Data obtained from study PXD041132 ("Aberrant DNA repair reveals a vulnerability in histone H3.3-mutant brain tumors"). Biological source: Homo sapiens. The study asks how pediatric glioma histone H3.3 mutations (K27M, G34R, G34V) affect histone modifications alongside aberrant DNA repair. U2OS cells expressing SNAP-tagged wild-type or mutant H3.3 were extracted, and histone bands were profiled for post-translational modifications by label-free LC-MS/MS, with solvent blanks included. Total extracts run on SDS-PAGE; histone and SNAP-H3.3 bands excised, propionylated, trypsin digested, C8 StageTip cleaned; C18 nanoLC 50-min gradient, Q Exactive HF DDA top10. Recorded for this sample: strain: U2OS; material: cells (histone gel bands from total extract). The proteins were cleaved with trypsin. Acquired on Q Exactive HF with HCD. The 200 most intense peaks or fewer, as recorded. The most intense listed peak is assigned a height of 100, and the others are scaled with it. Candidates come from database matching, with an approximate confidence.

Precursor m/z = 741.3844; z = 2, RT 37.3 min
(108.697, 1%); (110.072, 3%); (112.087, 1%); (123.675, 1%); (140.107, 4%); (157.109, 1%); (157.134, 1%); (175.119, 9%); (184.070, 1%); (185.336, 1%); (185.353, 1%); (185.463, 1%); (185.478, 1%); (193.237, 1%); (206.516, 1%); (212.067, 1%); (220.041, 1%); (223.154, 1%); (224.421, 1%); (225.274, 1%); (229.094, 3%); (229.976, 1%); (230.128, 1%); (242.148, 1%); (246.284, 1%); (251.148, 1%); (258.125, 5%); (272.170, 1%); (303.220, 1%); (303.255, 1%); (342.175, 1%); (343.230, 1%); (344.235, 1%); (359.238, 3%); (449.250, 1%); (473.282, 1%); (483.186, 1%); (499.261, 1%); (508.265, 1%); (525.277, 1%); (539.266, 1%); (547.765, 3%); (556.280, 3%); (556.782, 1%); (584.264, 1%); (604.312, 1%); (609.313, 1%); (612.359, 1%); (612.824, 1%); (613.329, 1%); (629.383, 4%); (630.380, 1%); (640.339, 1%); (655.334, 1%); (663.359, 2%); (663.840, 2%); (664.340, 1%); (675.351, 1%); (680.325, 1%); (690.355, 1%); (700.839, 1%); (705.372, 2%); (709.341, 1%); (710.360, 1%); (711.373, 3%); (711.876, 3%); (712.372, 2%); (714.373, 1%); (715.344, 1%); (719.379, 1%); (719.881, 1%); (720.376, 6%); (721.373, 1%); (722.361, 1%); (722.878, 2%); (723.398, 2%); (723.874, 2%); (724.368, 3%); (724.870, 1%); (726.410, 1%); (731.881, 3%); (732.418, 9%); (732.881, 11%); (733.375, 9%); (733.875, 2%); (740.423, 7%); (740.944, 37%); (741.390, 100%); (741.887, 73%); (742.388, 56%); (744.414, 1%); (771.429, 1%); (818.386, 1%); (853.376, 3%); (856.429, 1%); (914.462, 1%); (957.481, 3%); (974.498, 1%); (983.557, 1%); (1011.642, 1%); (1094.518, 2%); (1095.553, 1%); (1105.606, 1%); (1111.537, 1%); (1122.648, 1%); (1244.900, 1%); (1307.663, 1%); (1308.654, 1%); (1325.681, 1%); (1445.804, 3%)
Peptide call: AWIHTEDNK[Propionyl]RR
Posterior probability: 90%
Source protein: Nuclear transcription factor Y subunit gamma (NFYC, Q13952); Location: 84-94; Protein's organism: Homo sapiens
Matched peaks:
732.88  prec-NH3++
175.12  y1+
258.13  b2+
629.38  y4+
110.07  imm H
957.48  y7-NH3+
547.77  y8-NH3++
556.28  y8++
853.38  b7+
1094.52  y8-NH3+
112.09  imm R-NH3
612.82  y9++
612.36  y4-NH3+
508.27  b4+
1307.66  b10+
604.31  y9-NH3++
230.13  a2+
556.78  y8++ isotope
483.19  int HTED
856.43  y6-NH3+
157.11  y1-H2O+
613.33  y9++ isotope
744.41  y5+
1111.54  y8+
974.50  y7+
609.31  b5+
726.41  y5-H2O+